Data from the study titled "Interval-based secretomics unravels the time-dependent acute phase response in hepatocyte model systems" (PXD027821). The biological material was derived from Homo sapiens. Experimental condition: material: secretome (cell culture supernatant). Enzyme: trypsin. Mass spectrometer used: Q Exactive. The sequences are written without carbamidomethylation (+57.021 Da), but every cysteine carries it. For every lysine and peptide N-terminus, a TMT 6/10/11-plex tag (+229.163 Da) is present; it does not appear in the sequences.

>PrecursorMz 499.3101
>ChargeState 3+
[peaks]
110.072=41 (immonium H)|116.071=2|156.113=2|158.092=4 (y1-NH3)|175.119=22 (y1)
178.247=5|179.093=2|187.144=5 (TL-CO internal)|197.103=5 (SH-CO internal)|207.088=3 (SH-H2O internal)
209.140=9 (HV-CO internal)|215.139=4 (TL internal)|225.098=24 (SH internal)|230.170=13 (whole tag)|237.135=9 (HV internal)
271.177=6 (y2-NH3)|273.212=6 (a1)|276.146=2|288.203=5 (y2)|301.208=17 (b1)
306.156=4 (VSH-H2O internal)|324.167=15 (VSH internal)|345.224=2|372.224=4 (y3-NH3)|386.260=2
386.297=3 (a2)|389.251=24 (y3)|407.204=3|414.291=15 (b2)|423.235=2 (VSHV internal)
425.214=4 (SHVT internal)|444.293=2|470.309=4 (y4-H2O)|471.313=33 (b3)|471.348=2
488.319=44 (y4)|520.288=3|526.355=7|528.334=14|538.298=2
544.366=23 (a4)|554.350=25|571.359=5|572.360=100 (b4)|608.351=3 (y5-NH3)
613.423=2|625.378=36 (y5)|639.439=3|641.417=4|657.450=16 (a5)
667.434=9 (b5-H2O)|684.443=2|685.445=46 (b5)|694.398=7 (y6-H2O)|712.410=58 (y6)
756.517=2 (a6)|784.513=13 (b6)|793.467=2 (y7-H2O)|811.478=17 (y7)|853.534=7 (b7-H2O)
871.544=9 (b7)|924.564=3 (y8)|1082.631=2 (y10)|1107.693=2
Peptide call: ALGTLVSHVTLR
Conf.: 0.99
Molecular formula: C64[13C]4H119N18[15N]O18
Precursor error: -0.0 ppm
Share of listed intensity explained: 88%
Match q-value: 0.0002
From protein: Stalled ribosome sensor GCN1 (GCN1, Q92616)
Protein positions: 915-926
Species: Homo sapiens
Observed mass: 1494.908 Da